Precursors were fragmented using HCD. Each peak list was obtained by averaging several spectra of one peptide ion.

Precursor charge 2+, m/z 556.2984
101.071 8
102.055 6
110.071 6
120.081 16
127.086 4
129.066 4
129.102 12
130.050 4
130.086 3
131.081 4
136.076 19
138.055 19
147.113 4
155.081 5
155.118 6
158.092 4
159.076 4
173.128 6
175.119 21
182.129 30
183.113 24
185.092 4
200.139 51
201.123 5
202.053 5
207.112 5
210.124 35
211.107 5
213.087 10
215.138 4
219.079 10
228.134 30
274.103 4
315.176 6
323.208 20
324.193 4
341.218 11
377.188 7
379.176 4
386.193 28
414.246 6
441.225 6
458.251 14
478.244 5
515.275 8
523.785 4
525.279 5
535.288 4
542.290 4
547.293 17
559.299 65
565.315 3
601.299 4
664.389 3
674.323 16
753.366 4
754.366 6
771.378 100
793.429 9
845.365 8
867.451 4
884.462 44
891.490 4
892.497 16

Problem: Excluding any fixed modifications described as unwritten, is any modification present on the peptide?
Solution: No.

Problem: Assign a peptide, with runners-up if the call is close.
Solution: QVLPDTPWR
Est. probability: 0.99

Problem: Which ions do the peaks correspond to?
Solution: 771.378 y6, 559.299 y4, 200.139 a2, 884.462 y7, 210.124 b2-H2O, 228.134 b2, 386.193 y6 2+, 175.119 y1, 323.208 b3-H2O, 547.293 prec-H2O 2+, 674.323 y5, 458.251 y3, 341.218 b3, 213.087 PD internal, 101.071 a1, 377.188 y6-H2O 2+, 441.225 y3-NH3, 211.107 b2-NH3, 753.366 y6-H2O, 158.092 y1-NH3, 535.288 b5-H2O, 324.193 b3-NH3, 185.092 PD-CO internal

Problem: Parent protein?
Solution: Octaprenyl diphosphate synthase (ispB, P0AD57), residues 300 to 308.

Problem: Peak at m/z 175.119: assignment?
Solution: You are looking at y1 at m/z 175.119, which corresponds to the last residue (R), charge 1+.